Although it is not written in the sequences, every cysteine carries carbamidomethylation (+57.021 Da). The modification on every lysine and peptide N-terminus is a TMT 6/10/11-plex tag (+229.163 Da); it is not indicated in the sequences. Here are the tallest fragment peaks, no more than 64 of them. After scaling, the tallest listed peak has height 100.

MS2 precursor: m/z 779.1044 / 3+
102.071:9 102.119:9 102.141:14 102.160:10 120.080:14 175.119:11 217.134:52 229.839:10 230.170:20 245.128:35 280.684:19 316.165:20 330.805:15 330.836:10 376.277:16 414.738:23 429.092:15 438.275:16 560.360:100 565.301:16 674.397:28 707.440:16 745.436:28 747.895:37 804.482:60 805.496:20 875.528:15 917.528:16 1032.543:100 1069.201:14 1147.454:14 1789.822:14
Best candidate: TTELATADPFALAPFPSK
Confidence: high
Alternatives: none close
Error: +1.6 ppm; Matched intensity: 68%; Bonds covered: 9 of 17; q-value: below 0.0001; Neutral mass: 2334.291 Da
Marked peaks:
* 560.360 = y3+
* 1032.543 = b8+
* 804.482 = y5+
* 217.134 = int PF-CO
* 245.128 = int PF
* 745.436 = b5+
* 674.397 = b4+
* 230.170 = intact tag
* 316.165 = int PFA
* 280.684 = y3++
* 707.440 = y4+
* 376.277 = y1+
* 917.528 = b7+
* 875.528 = y6+
* 120.080 = imm F

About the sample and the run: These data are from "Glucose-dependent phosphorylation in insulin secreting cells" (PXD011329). The biological material was derived from Rattus norvegicus. Recorded for this sample: strain: INS-1E; material: cell lysate; medium: Krebs-Ringer bicarbonate HEPES buffer; multiplexed conditions: high glucose 16.7 mM and low glucose 2.5 mM at 5, 30 and 60 min. Digestion was done with trypsin. Which instrument? LTQ Orbitrap Elite.